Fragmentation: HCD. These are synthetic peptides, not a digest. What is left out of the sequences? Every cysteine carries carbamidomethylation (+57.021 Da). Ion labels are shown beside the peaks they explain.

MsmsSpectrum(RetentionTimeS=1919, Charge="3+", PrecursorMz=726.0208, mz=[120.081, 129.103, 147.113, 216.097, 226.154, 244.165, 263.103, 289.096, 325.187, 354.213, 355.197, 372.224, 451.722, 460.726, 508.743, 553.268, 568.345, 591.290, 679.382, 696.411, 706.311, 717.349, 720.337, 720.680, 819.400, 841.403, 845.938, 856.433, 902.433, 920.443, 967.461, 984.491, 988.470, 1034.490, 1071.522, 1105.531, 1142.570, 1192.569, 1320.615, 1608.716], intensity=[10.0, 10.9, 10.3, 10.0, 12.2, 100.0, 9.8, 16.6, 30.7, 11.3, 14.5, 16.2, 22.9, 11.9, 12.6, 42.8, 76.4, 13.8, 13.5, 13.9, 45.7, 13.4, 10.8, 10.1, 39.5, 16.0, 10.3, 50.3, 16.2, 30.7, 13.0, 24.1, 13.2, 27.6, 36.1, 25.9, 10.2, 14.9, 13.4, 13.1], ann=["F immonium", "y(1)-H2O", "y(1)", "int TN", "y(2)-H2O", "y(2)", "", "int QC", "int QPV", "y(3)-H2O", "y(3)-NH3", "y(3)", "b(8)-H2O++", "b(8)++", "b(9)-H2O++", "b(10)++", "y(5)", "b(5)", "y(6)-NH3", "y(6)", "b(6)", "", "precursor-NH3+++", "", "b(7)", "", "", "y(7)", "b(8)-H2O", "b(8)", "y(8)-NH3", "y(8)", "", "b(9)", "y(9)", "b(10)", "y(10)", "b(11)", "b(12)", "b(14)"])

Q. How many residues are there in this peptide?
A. Peptide length = 19 residues.

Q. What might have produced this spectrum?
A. RSAFEDLTNASQCQPVQPK (secure)

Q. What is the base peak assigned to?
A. That's y(2) at m/z 244.165, in other words the last 2 residues (PK), charge 1+.